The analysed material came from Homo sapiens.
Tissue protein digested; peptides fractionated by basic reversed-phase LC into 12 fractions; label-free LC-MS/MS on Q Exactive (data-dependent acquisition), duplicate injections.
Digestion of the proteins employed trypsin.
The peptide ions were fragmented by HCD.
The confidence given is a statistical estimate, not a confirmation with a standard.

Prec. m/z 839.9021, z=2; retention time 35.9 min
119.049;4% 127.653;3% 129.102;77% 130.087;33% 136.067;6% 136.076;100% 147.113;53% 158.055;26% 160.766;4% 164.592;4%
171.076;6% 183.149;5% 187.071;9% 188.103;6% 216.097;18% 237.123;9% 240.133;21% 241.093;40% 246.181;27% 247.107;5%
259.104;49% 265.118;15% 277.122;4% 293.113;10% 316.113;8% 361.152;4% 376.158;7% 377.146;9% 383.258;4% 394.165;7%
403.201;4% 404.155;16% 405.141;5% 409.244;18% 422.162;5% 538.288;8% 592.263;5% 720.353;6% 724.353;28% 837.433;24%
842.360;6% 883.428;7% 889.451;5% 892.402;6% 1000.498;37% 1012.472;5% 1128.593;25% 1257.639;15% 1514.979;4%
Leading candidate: [+43.0058]-NTYEKYLGEEYVK
Probability: 0.99
Mods: carbamylation on the N-terminus
Theoretical neutral mass: 1677.7886 Da
Explained intensity: 81%
Source protein: Serotransferrin (TF, P02787)
Position in protein: 664-676
Annotation:
119.049;4%[?] 127.653;3%[?] 129.102;77%[y1-H2O] 130.087;33%[y1-NH3] 136.067;6%[?] 136.076;100%[imm. Y] 147.113;53%[y1] 158.055;26%[b1] 160.766;4%[?] 164.592;4%[?]
171.076;6%[?] 183.149;5%[?] 187.071;9%[internal GE] 188.103;6%[?] 216.097;18%[?] 237.123;9%[internal TY-CO] 240.133;21%[?] 241.093;40%[b2-H2O] 246.181;27%[y2] 247.107;5%[internal TY-H2O]
259.104;49%[b2] 265.118;15%[internal TY] 277.122;4%[?] 293.113;10%[internal YE] 316.113;8%[internal GEE] 361.152;4%[?] 376.158;7%[?] 377.146;9%[?] 383.258;4%[?] 394.165;7%[?]
403.201;4%[?] 404.155;16%[b3-H2O] 405.141;5%[b3-NH3] 409.244;18%[y3] 422.162;5%[b3] 538.288;8%[y4] 592.263;5%[?] 720.353;6%[?] 724.353;28%[y6] 837.433;24%[y7]
842.360;6%[b6] 883.428;7%[?] 889.451;5%[?] 892.402;6%[?] 1000.498;37%[y8] 1012.472;5%[b8] 1128.593;25%[y9] 1257.639;15%[y10] 1514.979;4%[?]